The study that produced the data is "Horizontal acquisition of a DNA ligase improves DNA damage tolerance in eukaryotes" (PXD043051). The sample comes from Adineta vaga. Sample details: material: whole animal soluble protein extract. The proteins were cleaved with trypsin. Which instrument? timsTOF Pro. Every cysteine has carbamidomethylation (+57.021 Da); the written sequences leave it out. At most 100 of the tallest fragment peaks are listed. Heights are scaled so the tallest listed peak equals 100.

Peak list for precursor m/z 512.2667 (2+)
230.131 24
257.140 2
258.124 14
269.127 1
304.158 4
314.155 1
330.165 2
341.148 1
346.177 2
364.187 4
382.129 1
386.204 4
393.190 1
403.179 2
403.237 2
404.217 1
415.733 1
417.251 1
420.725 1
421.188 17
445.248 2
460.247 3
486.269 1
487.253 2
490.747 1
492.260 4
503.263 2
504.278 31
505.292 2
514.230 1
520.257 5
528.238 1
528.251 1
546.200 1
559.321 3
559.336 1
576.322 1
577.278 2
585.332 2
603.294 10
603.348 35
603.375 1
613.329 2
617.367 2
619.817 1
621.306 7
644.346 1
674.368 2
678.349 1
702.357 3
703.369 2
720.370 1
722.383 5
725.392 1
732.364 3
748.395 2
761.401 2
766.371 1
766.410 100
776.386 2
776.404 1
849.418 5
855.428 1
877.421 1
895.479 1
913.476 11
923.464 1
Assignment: not identified
Observed mass: 1022.519 Da